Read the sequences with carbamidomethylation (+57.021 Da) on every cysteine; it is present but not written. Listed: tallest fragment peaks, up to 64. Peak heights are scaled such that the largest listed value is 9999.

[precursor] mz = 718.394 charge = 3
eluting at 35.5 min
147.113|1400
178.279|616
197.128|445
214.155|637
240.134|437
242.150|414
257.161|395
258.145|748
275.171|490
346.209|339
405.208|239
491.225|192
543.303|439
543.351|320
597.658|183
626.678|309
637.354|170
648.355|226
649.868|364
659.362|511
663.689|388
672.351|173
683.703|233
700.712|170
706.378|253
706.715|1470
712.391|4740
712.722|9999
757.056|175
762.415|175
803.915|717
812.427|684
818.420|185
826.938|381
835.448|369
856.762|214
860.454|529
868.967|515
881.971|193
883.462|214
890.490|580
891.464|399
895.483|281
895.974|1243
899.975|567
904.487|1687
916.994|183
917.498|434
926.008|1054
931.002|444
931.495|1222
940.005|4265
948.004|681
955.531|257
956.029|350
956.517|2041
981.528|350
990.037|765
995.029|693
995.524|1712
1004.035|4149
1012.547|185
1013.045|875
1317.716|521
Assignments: 147.113: y1 +K | 275.171: y2 +Q | 346.209: y3 +A | 649.868: y11++ | 835.448: y14++ +ELE | 899.975: y15++ +E | 956.517: y16++ +L | 242.150: b2 +QL | 648.355: b10++ | 712.391: b11++ +Q | 812.427: b13++ +AE | 868.967: b14++ +L | 904.487: b15++ +A | 940.005: b16++ +A | 1004.035: b17++ +Q | 257.161: y2-H2O | 258.145: y2-NH3 | 762.415: y13-NH3++ | 826.938: y14-NH3++ | 891.464: y15-NH3++ | 948.004: y16-NH3++ | 803.915: b13-NH3++ | 860.454: b14-NH3++ | 895.483: b15-H2O++ | 895.974: b15-NH3++ | 931.002: b16-H2O++ | 931.495: b16-NH3++ | 995.029: b17-H2O++ | 995.524: b17-NH3++ | 214.155: a2 | 712.722: p-NH3+++
ID: QLLEELERQRQAELAAQK, probability 0.99
PTMs: none; Theoretical neutral mass: 2152.1600 Da; Bond coverage: 11 of 17; Neutral mass: 2152.160 Da

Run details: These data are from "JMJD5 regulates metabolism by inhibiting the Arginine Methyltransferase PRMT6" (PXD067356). The study's record names Homo sapiens and Mus musculus. Recorded for this sample: genotype: JMJD5 wild type. Protein digestion was performed with trypsin. The instrument was Orbitrap Fusion Lumos, and the fragmentation method was HCD.